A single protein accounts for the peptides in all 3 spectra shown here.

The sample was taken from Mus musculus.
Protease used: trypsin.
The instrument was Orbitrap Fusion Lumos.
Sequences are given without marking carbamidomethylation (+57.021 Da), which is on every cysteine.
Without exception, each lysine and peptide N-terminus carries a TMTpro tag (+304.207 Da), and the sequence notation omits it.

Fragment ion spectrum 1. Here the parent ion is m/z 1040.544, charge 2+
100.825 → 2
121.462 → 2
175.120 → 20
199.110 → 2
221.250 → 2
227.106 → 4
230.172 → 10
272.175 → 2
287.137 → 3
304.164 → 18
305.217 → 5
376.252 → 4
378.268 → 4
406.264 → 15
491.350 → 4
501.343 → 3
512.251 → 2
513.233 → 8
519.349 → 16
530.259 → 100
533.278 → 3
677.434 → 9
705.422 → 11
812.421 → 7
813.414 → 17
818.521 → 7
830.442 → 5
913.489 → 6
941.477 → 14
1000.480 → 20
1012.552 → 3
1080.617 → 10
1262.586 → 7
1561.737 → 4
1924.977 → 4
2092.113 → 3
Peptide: TLWLFDINQDPEER [99%]
Peak identities: y4 530.259; y1 175.120; y8 1000.480; y2 304.164; b2 519.349; b1 406.264; b3 705.422; b6 1080.617; a3 677.434; y4-NH3 513.233; b4 818.521; y10 1262.586; cleaved tag 305.217; int(PE) 227.106; y12 1561.737; a2 491.350; a1 378.268; y2-NH3 287.137; b2-H2O 501.343; int(PE-CO) 199.110; y4-H2O 512.251

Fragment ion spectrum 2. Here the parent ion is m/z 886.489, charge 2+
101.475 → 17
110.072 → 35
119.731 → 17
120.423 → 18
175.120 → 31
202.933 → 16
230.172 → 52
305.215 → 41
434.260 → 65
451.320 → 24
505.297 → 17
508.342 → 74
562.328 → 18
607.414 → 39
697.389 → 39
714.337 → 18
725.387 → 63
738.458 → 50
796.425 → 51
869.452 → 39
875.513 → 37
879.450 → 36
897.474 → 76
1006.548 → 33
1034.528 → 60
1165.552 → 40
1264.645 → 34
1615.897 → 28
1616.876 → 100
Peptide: EAGYATHMVGK [99%]
Peak identities: b6 897.474; y2 508.342; b1 434.260; b4 725.387; b7 1034.528; b5 796.425; y4 738.458; cleaved tag 305.215; b8 1165.552; a4 697.389; y3 607.414; y5 875.513; b6-H2O 879.450; immonium H 110.072; b9 1264.645; y1 451.320; b3 562.328; b2 505.297

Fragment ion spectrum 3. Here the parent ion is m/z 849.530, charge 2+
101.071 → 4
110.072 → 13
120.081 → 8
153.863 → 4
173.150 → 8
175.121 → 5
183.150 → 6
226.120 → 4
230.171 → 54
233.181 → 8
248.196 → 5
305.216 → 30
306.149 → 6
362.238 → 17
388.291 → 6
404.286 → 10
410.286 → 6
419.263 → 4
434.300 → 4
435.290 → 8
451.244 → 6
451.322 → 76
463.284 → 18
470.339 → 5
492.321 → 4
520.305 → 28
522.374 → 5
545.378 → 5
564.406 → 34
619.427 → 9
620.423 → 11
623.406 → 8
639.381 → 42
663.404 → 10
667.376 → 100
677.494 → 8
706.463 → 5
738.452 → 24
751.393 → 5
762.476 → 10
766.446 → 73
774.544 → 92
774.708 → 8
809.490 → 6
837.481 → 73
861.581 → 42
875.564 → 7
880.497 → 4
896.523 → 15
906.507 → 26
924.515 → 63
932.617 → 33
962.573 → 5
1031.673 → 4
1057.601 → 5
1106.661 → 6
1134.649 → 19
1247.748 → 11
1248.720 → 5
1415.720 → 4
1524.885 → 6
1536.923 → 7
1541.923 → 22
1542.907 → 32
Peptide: GTGFVASPLLK [99%]
Peak identities: b4 667.376; y4 774.544; y1 451.322; b5 766.446; b6 837.481; b7 924.515; a4 639.381; y5 861.581; y2 564.406; y6 932.617; cleaved tag 305.216; b3 520.305; b7-H2O 906.507; a5 738.452; b9 1134.649; b2 463.284; b1 362.238; a7 896.523; b10 1247.748; y3 677.494; immonium F 120.081; a2 435.290; int(TGF) 306.149; a9 1106.661; a6 809.490; y7 1031.673; y1-NH3 434.300

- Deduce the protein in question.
  Arylsulfatase B (Arsb, P50429).

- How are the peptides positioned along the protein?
  EAGYATHMVGK (136-146), GTGFVASPLLK (329-339), TLWLFDINQDPEER (472-485).

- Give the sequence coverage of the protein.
  Coverage 7% (36/534 residues).